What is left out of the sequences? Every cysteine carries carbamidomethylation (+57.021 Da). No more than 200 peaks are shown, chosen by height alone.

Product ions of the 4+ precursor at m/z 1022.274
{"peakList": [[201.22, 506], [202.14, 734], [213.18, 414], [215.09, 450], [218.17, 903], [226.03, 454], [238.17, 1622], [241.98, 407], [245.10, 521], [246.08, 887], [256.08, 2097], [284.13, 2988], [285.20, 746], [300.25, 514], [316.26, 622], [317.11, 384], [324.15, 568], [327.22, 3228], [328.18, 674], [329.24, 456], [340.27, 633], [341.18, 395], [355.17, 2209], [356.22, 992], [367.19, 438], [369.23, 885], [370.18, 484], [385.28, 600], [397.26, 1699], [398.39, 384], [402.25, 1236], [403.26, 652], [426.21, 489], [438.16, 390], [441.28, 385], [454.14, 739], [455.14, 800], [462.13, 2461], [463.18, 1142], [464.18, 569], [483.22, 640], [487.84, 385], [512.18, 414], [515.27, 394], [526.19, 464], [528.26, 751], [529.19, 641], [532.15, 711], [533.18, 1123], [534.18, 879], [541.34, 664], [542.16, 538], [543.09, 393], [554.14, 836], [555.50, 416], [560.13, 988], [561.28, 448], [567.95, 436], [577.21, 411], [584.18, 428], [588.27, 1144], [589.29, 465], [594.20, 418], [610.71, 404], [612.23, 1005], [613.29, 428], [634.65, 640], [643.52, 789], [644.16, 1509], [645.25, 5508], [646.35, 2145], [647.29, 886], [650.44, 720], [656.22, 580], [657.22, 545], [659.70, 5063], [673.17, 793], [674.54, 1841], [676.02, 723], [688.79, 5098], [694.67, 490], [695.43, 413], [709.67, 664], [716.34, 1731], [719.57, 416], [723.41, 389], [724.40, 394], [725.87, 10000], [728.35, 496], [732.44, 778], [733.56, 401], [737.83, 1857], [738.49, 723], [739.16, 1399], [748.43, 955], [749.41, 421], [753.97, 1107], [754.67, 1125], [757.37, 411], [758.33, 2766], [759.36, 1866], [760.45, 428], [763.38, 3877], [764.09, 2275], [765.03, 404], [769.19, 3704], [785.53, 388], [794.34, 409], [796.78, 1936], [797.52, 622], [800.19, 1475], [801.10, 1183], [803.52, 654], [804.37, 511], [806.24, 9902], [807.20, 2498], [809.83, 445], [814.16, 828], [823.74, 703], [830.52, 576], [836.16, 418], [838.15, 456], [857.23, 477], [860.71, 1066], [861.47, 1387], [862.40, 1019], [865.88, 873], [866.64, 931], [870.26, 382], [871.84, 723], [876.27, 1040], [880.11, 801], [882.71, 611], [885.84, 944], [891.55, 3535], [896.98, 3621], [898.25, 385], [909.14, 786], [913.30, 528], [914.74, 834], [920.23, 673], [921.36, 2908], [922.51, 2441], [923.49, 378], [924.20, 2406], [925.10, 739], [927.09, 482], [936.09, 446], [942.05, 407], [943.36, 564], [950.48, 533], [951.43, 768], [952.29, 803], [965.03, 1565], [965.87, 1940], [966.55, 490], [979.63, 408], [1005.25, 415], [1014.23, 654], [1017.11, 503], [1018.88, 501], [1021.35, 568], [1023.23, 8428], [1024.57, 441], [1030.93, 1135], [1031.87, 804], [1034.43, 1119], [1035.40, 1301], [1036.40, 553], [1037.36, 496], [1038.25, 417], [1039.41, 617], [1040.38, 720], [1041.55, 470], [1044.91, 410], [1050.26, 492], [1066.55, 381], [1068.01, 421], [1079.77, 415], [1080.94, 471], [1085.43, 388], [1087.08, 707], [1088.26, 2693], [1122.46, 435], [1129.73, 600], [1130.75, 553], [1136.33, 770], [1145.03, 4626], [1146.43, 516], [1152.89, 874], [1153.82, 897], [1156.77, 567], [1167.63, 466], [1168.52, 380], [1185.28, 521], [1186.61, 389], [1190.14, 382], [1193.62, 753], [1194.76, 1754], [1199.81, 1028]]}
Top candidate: SNIGRPLSTLQAHVMDAHMNLQPTGVPGELYIGGEGVAR (confidence 0.98)
Modifications: none
Chemical formula: C176H285N53O55S2
Calculated mass: 4085.0575 Da
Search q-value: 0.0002
Protein match: Plipastatin synthase subunit B (ppsB, P39846)
Protein positions: 1813-1851
Organism: Bacillus subtilis
Precursor neutral mass: 4085.067 Da
Order not shown by the fragments: S1-R5, P6-Q11, A12-H13, V14-H18, M19-L21, Q22-E29, G34-E35, G36-V37, A38-R39
Annotation: 246.08 = y2; 327.22 = y3-H2O; 355.17 = b4-NH3; 402.25 = y4; 528.26 = b5; 588.27 = y6; 589.29 = y6 13C; 645.25 = y7; 646.35 = y7 13C; 688.79 = b13^2; 737.83 = b14^2 or y15^2; 758.33 = y8; 763.38 = b21^3; 921.36 = y9; 965.03 = b18^2; 1034.43 = y10; 1167.63 = b11; 1168.52 = b11 13C

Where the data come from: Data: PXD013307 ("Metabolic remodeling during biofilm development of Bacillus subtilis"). Organism of origin: Bacillus subtilis subsp. subtilis NCIB 3610 = ATCC 6051 = DSM 10. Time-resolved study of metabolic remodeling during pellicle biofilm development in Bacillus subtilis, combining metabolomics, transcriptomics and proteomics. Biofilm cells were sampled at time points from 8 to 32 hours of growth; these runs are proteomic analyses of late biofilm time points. Experimental condition: strain: NCIB 3610; material: pellicle biofilm cells; time: 32 h. The digesting enzyme was trypsin. Fragmentation = HCD. Fragment tolerance: 0.5 m/z.